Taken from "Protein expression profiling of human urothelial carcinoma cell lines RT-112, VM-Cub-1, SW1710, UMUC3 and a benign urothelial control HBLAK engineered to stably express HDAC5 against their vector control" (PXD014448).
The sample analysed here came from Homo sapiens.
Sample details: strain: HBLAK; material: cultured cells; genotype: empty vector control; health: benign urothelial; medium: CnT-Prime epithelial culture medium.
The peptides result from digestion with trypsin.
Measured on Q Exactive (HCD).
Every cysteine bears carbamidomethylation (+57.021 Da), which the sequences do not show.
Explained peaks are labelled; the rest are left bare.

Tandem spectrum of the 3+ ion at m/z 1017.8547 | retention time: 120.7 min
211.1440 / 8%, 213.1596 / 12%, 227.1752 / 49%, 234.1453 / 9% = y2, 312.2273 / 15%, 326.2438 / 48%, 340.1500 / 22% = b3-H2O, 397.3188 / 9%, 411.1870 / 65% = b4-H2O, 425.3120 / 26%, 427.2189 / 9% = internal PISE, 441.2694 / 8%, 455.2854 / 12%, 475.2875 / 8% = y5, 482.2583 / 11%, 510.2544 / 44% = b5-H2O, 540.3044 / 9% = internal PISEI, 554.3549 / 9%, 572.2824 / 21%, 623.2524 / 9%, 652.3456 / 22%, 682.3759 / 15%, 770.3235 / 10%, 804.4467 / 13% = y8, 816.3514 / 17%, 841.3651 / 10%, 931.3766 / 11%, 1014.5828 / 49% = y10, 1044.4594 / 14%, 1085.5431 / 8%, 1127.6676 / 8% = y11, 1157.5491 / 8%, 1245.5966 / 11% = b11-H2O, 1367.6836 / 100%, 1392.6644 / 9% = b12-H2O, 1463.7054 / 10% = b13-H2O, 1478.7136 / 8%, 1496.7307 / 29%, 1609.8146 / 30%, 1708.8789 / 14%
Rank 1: EVEAVIPDHCIFASN[Ammonia-loss]TSALPISEIAAVSK (unlikely, 35%)